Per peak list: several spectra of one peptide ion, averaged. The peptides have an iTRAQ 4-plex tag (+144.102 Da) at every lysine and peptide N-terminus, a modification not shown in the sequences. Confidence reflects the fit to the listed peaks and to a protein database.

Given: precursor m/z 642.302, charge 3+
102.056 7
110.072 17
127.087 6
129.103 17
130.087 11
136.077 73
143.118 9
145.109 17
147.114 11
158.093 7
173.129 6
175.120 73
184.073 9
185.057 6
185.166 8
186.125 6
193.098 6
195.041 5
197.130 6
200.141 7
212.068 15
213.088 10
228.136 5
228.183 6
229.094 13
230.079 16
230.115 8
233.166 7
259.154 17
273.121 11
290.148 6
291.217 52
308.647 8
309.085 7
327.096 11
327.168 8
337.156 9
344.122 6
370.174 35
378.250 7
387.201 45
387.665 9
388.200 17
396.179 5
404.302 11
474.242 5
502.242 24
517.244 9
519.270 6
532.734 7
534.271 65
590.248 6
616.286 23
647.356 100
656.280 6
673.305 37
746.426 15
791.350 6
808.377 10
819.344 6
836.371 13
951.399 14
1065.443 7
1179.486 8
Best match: NENNGYDNNVIFPDR
Estimated confidence: 99%
Modified residues: only the fixed ones
Calculated mass: 1923.8833 Da
Share of listed intensity explained: 65%
Order taken from the database: none
Peaks accounted for:
mz,ion
102.056,imm E
136.077,imm Y
145.109,intact tag
158.093,y1-NH3
175.120,y1
213.088,internal PD
229.094,internal NN
230.079,internal DN
259.154,b1
273.121,y2-NH3
290.148,y2
344.122,internal DNN
387.201,y3
388.200,b2
474.242,a3
502.242,b3
517.244,y4-NH3
534.271,y4
616.286,b4
647.356,y5
656.280,b5-NH3
673.305,b5
746.426,y6
808.377,a6
819.344,b6-NH3
836.371,b6
951.399,b7
1065.443,b8
1179.486,b9

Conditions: Origin (species): Plasmodium falciparum. Which fragmentation method? HCD.